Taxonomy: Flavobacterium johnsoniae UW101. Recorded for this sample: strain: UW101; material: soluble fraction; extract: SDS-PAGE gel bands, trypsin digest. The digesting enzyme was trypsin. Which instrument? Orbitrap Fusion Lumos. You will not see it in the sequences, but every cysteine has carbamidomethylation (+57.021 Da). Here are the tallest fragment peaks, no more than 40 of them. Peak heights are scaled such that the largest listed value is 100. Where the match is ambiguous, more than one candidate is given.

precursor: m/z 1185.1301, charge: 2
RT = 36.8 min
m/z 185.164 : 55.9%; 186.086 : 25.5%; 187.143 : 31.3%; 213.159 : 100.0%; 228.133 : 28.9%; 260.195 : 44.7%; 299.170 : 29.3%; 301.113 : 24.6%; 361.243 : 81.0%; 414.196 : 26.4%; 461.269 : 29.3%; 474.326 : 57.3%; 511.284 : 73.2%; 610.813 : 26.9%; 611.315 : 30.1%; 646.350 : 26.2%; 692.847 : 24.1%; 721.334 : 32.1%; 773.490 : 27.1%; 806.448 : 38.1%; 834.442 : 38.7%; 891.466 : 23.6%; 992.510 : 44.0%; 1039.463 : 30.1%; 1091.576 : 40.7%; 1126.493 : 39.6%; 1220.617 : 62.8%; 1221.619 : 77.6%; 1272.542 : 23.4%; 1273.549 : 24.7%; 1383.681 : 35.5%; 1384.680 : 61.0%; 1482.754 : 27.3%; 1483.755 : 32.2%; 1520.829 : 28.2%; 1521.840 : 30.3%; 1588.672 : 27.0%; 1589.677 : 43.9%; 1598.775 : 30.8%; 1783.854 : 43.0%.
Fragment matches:
260.20: y2
361.24: y3
474.33: y4
213.16: b2
834.44: b8
891.47: b9
992.51: b10
1091.58: b11
1220.62: b12
610.81: b12^2
1383.68: b13
1482.75: b14
185.16: a2
806.45: a8
186.09: int(NA)
228.13: int(IN)
299.17: int(INA)
301.11: int(DAN)
414.20: int(DANI)
611.32: b12^2 iso1
1221.62: b12 iso1
1483.76: b14 iso1
Proposed peptides: {"VLINAEGHGTVEYVDANIITIK": "very high, 99%"}
Chemical formula: C106H173N27O34 | Precursor error: -7.7 ppm | Matched intensity: 60% | Bonds covered: 11 of 21 | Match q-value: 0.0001 | Organism: Flavobacterium johnsoniae | Order not fixed by the main ion series: V1-L2, I3-H8, D15-I18, I21-K22